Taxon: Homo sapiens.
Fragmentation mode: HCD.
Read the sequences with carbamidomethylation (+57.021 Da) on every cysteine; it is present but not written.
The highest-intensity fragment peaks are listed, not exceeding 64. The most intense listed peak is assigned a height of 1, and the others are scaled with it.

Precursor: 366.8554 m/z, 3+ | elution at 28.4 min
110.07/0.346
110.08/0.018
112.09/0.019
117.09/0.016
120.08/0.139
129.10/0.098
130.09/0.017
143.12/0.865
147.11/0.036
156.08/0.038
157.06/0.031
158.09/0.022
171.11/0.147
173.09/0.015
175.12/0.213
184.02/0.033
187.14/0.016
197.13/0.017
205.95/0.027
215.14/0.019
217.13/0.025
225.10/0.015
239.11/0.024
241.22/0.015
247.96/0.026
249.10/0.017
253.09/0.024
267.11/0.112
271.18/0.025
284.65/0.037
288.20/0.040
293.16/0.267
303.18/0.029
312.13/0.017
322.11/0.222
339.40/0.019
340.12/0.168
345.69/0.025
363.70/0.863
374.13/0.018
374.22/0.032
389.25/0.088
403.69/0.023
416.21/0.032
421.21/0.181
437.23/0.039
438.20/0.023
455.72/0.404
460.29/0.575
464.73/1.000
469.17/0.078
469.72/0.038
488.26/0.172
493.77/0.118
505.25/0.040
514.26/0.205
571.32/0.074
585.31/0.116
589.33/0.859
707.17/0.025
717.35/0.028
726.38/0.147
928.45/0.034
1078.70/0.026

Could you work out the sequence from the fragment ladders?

In neutral form, the 3+ precursor at m/z 366.8554 has a mass of 1097.544 Da.

y series, C-terminal residue first, counted from water plus a proton (19.018):
y1 175.12: +156.10 = R
y2 288.20: +113.08 = L/I
y3 389.25: +101.05 = T
y4 460.29: +71.04 = A
y5 589.33: +129.04 = E
y6 726.38: +137.05 = H
y8 928.45: +202.07 = perhaps A + M, or D + S (order unknown)
Step from the last y ion to MH+: 170.10 = perhaps A + V, or G + L/I (order unknown)

That gives (170.10 Da)(202.07 Da)HEATLR; these steps do not settle the rest. Each L may be isoleucine.

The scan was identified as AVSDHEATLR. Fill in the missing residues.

- AV: calculated 170.106, observed 170.10
- SD: calculated 202.059, observed 202.07
Whole peptide: calculated 1097.547 Da, measured 1097.544.

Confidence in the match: firm, 99%
Peak assignments: 110.07: imm(H) | 112.09: imm(R-NH3) | 143.12: a2+ | 158.09: y1-NH3+ | 171.11: b2+ | 173.09: internal-AT | 175.12: y1+ | 187.14: internal-TL-CO | 197.13: internal-TL-H2O | 215.14: internal-TL | 225.10: internal-DH-CO | 239.11: internal-HE-CO | 249.10: internal-HE-H2O | 253.09: internal-DH | 267.11: internal-HE | 271.18: y2-NH3+ | 288.20: y2+ | 322.11: internal-SDH-H2O | 340.12: internal-SDH | 363.70: y6++ | 389.25: y3+ | 421.21: y7++ | 455.72: y8-H2O++ | 460.29: y4+ | 464.73: y8++ | 469.17: internal-SDHE | 505.25: y9-H2O++ | 514.26: y9++ | 571.32: y5-H2O+ | 589.33: y5+ | 726.38: y6+ | 928.45: y8+